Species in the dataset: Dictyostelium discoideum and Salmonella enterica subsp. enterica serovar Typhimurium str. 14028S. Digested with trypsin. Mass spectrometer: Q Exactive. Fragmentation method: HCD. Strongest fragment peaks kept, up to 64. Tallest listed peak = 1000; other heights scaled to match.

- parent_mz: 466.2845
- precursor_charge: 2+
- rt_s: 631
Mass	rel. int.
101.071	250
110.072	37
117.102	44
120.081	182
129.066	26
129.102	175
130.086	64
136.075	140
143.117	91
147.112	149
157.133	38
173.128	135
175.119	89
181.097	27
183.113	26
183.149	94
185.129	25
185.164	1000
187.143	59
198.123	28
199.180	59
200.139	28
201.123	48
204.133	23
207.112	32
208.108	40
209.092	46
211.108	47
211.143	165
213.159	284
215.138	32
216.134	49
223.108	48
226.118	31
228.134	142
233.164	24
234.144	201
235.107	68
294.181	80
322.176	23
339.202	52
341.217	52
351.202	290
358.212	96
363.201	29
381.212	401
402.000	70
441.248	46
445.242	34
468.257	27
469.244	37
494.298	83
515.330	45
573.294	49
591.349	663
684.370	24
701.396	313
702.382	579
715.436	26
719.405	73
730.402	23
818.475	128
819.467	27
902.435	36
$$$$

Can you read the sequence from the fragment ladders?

Converting the precursor at m/z 466.2845 (2+) to neutral mass gives 930.554 Da.

We read the y series from the C-terminus, starting from water plus a proton (19.018):
y1 147.112: +128.094 = K
y2 234.144: +87.032 = S
y3 381.212: +147.068 = F
y4 494.298: +113.086 = L/I
y5 591.349: +97.051 = P
y6 719.405: +128.056 = Q
y7 818.475: +99.070 = V
From the final y ion to the whole peptide (MH+): 113.09 = L/I

Reading from the N-terminal end, the b series starts at a proton (1.007):
b2 213.159: +212.152 = a gap that could be L/I + V
b3 341.217: +128.058 = Q

IVQPIFSK is the matched peptide, and its calculated mass is 930.554 Da. Telling L from I takes more than these masses.

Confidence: 99%
Peak assignments: Imm-Q at 101.071, Imm-F at 120.081, y1-H2O at 129.102, y1-NH3 at 130.086, y1 at 147.112, PI-CO internal at 183.149, a2 at 185.164, QP-CO internal at 198.123, VQ-CO internal at 200.139, FS-CO internal at 207.112, PI internal at 211.143, b2 at 213.159, y2-H2O at 216.134, QP internal at 226.118, VQ internal at 228.134, y2 at 234.144, FS internal at 235.107, QPI internal at 339.202, b3 at 341.217, y6-H2O(2+) at 351.202, PIF internal at 358.212, y3-H2O at 363.201, y3 at 381.212, PIFS internal at 445.242, y4 at 494.298, y5 at 591.349, y6-H2O at 701.396, y6-NH3 at 702.382, y6 at 719.405, y7 at 818.475